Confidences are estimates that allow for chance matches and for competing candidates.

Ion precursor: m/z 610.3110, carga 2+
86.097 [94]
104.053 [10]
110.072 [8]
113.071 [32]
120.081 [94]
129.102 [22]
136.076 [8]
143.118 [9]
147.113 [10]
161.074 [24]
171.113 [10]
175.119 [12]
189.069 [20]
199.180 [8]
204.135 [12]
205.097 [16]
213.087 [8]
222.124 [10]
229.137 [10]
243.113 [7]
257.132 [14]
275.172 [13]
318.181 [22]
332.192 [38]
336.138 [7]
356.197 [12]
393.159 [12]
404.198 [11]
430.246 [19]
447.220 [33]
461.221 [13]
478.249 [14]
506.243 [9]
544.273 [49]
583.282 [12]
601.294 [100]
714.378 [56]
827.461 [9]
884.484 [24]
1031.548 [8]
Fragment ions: y1+ +K (147.113) | y2+ +G (204.135) | y3+ +A (275.172) | y4+ +G (332.192) | y5+ +N[Deamidated] (447.220) | y6+ +P (544.273) | y7+ +G (601.294) | y8+ +L (714.378) | y9+ +L (827.461) | y10+ +G (884.484) | y11+ +F (1031.548) | b2+ +GM (189.069) | b3+ +F (336.138) | b4+ +G (393.159) | b5+ +L (506.243) | y1-H2O+ (129.102) | a2+ (161.074) | a5+ (478.249) | int(GL-CO) (143.118) | int(GL) (171.113) | int(FG) (205.097) | int(PN[Deamidated]) (213.087) | int(FGL) (318.181) | imm. L/I (86.097) | imm. M (104.053) | imm. F (120.081)
Peptide: GMFGLLGPN[Deamidated]GAGK
Confidence: almost certain
Mods: deamidation on N9
Chemical formula: C54H86N14O16S
Theoretical neutral mass: 1218.6067 Da
Mass error: +0.6 ppm
Backbone bonds with an ion: 11 of 12
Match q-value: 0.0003
Observed mass: 1218.607 Da
Residues whose order the peaks leave open: G1-M2

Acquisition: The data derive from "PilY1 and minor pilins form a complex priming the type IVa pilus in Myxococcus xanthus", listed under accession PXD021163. Biological source: Myxococcus xanthus DK 1622. The sample: strain: DK1622 derivative. Protein digestion was performed with trypsin. The instrument used was Q Exactive.